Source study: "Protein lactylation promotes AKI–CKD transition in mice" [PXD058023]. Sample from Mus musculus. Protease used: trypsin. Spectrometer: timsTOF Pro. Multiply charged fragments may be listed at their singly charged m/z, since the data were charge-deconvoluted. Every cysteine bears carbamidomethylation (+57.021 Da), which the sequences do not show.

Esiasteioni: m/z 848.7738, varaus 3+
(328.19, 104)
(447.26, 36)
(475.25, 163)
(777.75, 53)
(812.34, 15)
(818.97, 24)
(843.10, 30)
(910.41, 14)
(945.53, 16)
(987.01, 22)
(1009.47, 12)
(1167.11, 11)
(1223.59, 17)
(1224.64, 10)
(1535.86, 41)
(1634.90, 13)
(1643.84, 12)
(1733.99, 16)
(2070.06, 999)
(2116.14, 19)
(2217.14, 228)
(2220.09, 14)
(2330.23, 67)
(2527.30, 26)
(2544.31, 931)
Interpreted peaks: 910.41 y7; 1009.47 y8; 1643.84 y13; 987.01 y16++; 2070.06 y17; 2217.14 y18; 2330.23 y19; 328.19 b3; 475.25 b4; 1535.86 b13; 1634.90 b14; 1733.99 b15; 447.26 a4; 843.10 p-NH3+++; 2544.31 p
Likeliest peptide: VDLFPTDIGLHK[hydroxyisobutyryl]LVVNFQCDK
Assignment confidence: 0.35
Neutral mass: 2543.300 Da